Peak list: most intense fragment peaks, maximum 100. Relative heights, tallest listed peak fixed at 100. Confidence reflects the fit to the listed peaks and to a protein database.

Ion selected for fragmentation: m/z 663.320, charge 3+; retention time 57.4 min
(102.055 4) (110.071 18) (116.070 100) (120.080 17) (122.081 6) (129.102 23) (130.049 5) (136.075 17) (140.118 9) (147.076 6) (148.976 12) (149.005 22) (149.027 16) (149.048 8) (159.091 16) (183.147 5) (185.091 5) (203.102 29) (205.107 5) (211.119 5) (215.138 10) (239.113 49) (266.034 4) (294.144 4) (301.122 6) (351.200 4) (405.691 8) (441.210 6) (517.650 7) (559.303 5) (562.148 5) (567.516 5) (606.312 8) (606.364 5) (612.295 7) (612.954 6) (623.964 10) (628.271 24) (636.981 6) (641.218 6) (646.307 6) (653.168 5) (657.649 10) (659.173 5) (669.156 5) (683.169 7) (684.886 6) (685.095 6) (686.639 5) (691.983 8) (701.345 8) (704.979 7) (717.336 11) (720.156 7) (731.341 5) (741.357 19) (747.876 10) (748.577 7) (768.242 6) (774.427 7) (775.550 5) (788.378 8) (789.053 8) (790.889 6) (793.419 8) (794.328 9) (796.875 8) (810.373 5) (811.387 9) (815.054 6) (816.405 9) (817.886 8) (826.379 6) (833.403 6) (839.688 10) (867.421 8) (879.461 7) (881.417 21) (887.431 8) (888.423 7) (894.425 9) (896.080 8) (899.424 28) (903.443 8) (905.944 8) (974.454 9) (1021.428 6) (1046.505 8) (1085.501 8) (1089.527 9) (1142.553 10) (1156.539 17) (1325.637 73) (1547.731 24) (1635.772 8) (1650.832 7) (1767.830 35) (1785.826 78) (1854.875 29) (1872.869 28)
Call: HTPYEISAWAKTDLGDSP, probability 90%
Matched intensity: 48% | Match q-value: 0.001 | Protein match: Sortilin-related receptor (SORL1, A0AAA9TD06) | Organism: Bos taurus | Residues the ladder does not order: H1-T2, P3-E5, S7-A8, K11-D16
Labelled peaks:
  116.070 y1 +P
  203.102 y2 +S
  903.443 y9
  1089.527 y10 +W
  239.113 b2 +HT
  628.271 b5 +PYE
  741.357 b6 +I
  899.424 b8 +SA
  1085.501 b9 +W
  1156.539 b10 +A
  1785.826 b16
  1872.869 b17 +S
  185.091 y2-H2O
  1142.553 y11-H2O
  817.886 y15-H2O++
  810.373 b7-H2O
  405.691 b7-H2O++
  881.417 b8-H2O
  441.210 b8-H2O++
  1767.830 b16-H2O
  1854.875 b17-H2O
  211.119 a2
  102.055 immonium E
  110.071 immonium H
  136.075 immonium Y
  159.091 immonium W

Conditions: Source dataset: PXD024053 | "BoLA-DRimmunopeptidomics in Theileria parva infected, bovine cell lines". Sample from Bos taurus. Cell lysis, BoLA-I depletion then BoLA-DR immunoaffinity capture (ILA-21), acid elution, RP-HPLC fractionation with odd/even pooling; nanoLC-MS/MS on PepMap C18, HCD top20 on Orbitrap Fusion Lumos or Q Exactive HF-X. The analysis was done without digesting the sample with a protease.